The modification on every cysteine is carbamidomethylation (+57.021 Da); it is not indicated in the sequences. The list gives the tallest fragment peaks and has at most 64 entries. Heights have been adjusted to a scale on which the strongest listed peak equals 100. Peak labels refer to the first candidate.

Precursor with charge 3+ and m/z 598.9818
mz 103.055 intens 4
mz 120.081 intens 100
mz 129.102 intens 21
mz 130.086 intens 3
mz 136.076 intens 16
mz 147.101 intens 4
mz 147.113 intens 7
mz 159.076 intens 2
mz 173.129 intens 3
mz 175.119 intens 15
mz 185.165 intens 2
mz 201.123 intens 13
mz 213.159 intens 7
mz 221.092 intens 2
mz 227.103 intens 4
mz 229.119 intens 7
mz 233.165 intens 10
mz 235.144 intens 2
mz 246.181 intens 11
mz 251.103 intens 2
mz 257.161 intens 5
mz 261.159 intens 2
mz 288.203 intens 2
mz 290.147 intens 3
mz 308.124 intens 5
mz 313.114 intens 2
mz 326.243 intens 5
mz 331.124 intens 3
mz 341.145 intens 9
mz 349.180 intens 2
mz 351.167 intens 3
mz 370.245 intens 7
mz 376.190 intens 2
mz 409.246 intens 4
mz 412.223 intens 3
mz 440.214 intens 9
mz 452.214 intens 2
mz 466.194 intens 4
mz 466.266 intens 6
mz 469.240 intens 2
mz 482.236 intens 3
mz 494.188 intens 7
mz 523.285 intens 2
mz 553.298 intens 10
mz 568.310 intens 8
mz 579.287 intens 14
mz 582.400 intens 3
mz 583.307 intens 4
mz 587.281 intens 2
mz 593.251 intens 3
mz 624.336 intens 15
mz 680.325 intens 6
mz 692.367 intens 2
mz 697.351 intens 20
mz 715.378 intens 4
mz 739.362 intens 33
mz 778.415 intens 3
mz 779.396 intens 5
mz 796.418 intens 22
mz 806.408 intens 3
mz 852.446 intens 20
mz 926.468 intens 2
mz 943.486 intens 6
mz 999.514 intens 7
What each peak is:
120.081 → imm(F)
129.102 → y1-H2O
130.086 → y1-NH3
136.076 → imm(Y)
147.113 → y1
159.076 → internal AS
201.123 → a2
221.092 → internal GY
227.103 → internal PE
229.119 → b2
233.165 → internal FI-CO
246.181 → y2
261.159 → internal FI
308.124 → internal SGY
331.124 → internal DASG
341.145 → internal PEN
349.180 → b6^2
409.246 → y3
440.214 → internal PENV
466.266 → y4
469.240 → internal KPEN
553.298 → y5
583.307 → b5
587.281 → internal PENVF
624.336 → y6
680.325 → b6-NH3
697.351 → b6
739.362 → y7
778.415 → b7-H2O
779.396 → b7-NH3
796.418 → b7
852.446 → y8
926.468 → b8-NH3
943.486 → b8
999.514 → y9
Best match: DLKPENVFIDASGYVK (prob. 99%)
Mods: none | Calculated mass: 1793.9200 Da | Error: +2.0 ppm | Explained intensity: 76%

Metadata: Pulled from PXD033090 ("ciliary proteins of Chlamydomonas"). The sample originates from Chlamydomonas reinhardtii. Experimental condition: strain: 21gr (CC-1690, mt+); genotype: wild type; material: cilia. Proteins were cut into peptides with trypsin. Setup: Q Exactive HF, HCD.